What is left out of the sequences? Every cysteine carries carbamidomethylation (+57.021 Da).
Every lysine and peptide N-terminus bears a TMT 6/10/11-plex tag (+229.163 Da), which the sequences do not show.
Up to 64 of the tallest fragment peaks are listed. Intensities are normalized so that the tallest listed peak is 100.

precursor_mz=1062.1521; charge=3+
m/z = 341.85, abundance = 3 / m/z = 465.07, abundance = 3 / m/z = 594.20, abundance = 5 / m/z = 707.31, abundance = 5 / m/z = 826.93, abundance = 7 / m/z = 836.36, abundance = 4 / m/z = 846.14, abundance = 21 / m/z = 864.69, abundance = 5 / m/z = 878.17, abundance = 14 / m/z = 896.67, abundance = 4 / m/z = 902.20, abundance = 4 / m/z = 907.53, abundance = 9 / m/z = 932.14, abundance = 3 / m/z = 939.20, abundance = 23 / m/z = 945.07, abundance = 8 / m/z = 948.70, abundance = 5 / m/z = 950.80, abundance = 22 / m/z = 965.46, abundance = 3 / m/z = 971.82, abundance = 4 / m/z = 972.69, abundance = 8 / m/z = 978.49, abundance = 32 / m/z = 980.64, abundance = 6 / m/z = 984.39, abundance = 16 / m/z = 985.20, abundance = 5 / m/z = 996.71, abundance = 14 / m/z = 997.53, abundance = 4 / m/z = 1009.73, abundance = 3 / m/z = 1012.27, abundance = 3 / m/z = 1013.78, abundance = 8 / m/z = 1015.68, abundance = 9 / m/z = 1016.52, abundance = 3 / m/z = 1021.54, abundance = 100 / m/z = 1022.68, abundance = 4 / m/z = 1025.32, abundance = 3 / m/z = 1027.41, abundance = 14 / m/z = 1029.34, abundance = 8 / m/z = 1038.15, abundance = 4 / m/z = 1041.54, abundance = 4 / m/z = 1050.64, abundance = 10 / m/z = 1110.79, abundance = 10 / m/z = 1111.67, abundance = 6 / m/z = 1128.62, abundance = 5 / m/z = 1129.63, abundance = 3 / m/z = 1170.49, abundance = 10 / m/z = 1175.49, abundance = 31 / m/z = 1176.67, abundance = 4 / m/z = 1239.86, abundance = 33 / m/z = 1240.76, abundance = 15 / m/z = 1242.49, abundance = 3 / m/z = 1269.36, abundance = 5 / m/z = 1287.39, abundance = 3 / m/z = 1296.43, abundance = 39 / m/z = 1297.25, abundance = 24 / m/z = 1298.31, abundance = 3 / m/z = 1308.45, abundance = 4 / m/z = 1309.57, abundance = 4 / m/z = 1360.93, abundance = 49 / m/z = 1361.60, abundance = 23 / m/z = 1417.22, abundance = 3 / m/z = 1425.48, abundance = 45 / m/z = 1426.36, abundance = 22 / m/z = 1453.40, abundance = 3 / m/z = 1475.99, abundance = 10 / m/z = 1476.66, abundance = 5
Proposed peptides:
- NIAEMQVLGGYERGEDNNEELEETES: 99%
Formula: C128[13C]4H207N34[15N]O54S
Calculated monoisotopic mass: 3183.4353 Da
Precursor error: -0.3 ppm
Bond coverage: 13 of 25
From protein: Roundabout homolog 1 (ROBO1, Q9Y6N7)
Protein positions: 1626-1651
Order not shown by the fragments: N1-V7, Y11-R13, G14-E15, E25-S26
Interpreted peaks:
465.07	y4+
594.20	y5+
707.31	y6+
836.36	y7+
846.14	b13++
939.20	b15++
965.46	y8+
971.82	y16++
996.71	b16++
1015.68	b7+
1016.52	b7+ isotope
1110.79	b18++
1128.62	b8+
1129.63	b8+ isotope
1175.49	b19++
1239.86	b20++
1242.49	b10+
1296.43	b21++
1308.45	y11+
1309.57	y11+ isotope
1360.93	b22++
1425.48	b23++
1475.99	b24++

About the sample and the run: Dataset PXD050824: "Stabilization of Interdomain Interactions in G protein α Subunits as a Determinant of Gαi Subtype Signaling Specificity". The sample was sourced from Homo sapiens. Protease: trypsin. Acquisition: CID on Orbitrap Fusion. Expect fragment mass errors of up to 0.5 m/z.